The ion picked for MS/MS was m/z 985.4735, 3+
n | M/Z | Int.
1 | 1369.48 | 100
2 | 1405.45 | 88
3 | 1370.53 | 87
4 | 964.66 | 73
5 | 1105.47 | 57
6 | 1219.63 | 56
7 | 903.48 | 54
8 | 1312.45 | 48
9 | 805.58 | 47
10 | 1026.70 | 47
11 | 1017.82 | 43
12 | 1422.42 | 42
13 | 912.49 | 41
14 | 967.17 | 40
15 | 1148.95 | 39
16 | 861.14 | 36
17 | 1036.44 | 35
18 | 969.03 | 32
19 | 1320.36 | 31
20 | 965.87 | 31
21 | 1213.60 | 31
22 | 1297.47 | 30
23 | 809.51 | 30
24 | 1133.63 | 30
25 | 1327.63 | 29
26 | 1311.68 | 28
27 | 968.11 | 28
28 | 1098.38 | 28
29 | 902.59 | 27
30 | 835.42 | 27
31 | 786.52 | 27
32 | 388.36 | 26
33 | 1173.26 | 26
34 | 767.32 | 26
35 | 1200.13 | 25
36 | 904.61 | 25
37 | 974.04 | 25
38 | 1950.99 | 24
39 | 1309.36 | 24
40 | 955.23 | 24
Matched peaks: 388.36 (y4), 903.48 (y9), 1133.63 (y11 +ET), 767.32 (y15++), 1017.82 (y19++), 1036.44 (b8), 1422.42 (b11 +C(+57.02)II), 861.14 (b14++ +QGL), 1950.99 (b16 +TE), 1026.70 (b17++ +T), 1105.47 (b19++ +GT), 1369.48 (b24++), 902.59 (b15-H2O++), 967.17 (b16-H2O++), 1309.36 (b10 or y24-H2O++), 904.61 (y9 13C)
Call: (+57.02)-FDPTQFQDC(+57.02)IIQGLTETGTDLEAVAK (prob. 35%)

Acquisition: The study covers Homo sapiens and Mus musculus. Enzyme: trypsin. MS2 resolution: low (0.5 m/z tolerance).